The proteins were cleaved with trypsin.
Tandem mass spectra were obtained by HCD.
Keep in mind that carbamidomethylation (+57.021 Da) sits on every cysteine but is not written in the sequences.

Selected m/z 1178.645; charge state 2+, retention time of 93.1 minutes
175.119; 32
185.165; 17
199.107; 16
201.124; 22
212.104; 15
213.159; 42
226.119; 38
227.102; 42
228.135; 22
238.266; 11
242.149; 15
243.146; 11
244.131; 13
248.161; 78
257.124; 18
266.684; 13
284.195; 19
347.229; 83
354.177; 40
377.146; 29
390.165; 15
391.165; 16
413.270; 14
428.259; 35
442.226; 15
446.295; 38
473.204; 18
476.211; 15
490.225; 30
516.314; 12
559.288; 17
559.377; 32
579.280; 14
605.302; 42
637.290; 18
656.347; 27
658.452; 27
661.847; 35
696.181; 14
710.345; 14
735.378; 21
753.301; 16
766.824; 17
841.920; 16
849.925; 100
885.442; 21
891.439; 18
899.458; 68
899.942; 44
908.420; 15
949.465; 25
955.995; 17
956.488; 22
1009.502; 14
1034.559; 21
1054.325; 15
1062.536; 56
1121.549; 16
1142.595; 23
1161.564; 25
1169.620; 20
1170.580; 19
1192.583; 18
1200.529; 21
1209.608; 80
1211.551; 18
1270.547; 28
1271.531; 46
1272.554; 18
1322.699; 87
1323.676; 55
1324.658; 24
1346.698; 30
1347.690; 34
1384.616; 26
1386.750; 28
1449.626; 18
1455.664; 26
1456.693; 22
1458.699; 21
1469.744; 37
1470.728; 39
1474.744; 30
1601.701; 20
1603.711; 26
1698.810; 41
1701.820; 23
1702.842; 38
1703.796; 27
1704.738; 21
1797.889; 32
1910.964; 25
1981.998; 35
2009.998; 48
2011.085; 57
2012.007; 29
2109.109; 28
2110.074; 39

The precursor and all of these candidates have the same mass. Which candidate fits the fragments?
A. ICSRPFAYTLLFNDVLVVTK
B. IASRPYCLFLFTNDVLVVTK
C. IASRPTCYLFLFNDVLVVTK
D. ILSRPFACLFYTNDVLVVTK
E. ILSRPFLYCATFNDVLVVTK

Option C, IASRPTCYLFLFNDVLVVTK. Matching b and y ions: 18 for A, 15 for B, 21 for C, 14 for D and 16 for E.

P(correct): 0.99
Fragment matches: y2 +TK at 248.161 | y3 +V at 347.229 | y4 +V at 446.295 | y5 +L at 559.377 | y6 +V at 658.452 | b4 at 428.259 | b8 at 949.465 | b9 +L at 1062.536 | b10 +F at 1209.608 | b10 2+ at 605.302 | b11 +L at 1322.699 | b11 2+ at 661.847 | b12 +F at 1469.744 | b12 2+ at 735.378 | b14 +ND at 1698.810 | b14 2+ at 849.925 | b15 +V at 1797.889 | b15 2+ at 899.458 | b16 +L at 1910.964 | b16 2+ at 955.995 | b18 +VV at 2109.109 | y16-NH3 2+ at 956.488 | y17-NH3 2+ at 1034.559 | b10-NH3 at 1192.583 | parent-H2O 2+ at 1169.620 | FND internal at 377.146 | NDVL internal at 442.226 | FNDV internal at 476.211 | LFND internal at 490.225